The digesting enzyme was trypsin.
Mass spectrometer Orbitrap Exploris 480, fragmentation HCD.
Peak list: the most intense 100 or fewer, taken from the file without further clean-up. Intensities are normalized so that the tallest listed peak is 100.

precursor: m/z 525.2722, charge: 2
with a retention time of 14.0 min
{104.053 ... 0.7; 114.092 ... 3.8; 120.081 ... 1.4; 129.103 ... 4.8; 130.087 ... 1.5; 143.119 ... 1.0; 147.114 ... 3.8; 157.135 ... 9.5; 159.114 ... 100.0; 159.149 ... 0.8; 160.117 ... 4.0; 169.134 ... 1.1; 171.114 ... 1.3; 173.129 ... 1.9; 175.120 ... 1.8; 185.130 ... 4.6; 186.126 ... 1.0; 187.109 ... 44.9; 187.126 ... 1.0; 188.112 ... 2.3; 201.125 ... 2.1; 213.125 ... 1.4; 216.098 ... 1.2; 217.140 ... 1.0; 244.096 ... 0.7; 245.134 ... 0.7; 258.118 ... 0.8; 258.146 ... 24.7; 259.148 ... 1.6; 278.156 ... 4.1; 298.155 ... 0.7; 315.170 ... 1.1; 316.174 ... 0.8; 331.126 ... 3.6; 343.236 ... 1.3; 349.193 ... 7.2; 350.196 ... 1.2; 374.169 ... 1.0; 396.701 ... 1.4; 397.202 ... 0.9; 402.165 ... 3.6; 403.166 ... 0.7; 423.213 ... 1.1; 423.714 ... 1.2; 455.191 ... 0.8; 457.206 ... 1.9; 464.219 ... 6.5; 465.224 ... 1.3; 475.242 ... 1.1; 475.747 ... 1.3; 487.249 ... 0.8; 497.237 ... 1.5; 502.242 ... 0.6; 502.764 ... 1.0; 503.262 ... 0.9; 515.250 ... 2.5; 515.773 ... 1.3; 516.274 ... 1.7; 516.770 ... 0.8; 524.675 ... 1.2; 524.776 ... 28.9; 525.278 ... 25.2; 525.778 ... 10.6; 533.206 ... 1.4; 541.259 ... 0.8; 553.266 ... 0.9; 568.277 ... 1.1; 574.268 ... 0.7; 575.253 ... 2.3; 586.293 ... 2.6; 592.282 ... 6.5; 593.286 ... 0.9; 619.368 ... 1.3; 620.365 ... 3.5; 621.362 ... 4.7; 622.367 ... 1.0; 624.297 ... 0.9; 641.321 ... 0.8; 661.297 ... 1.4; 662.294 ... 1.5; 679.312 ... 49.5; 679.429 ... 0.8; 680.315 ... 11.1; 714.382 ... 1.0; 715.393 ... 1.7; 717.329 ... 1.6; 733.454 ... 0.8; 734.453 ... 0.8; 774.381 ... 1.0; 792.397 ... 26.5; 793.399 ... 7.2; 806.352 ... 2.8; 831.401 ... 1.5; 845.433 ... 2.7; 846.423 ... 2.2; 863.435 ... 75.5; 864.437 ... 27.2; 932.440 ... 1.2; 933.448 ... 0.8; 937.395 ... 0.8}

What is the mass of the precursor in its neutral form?
1048.530 Da, calculated as (m/z − 1.00728) × 2.

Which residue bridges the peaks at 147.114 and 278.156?
Delta = 131.042; match: methionine (M) (residue mass 131.040).

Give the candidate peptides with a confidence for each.
SVALSQDAMK (99%)

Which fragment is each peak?
104.05: M immonium
129.10: y1-H2O
130.09: y1-NH3
143.12: VA-CO internal
147.11: y1
157.14: AL-CO internal
159.11: a2
160.12: a2 isotope
171.11: VA internal
173.13: LS-CO internal
185.13: AL internal
187.11: b2
188.11: b2 isotope
201.13: LS internal
216.10: SQ internal
244.10: QD internal
258.15: b3
259.15: b3 isotope
278.16: y2
331.13: SQD internal
349.19: y3
350.20: y3 isotope
396.70: y7++
397.20: y7++ isotope
402.17: SQDA internal
403.17: SQDA internal isotope
423.21: y8-H2O++
423.71: y8-H2O++ isotope
464.22: y4
465.22: y4 isotope
574.27: y5-H2O
575.25: y5-NH3
592.28: y5
593.29: y5 isotope
661.30: y6-H2O
679.31: y6
680.32: y6 isotope
774.38: y7-H2O
792.40: y7
793.40: y7 isotope
863.44: y8
864.44: y8 isotope

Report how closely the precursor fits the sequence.
Against the calculated m/z of 525.2684, the error is +7.2 ppm.

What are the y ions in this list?
y1, y2, y3, y4, y5, y6, y7 and y8.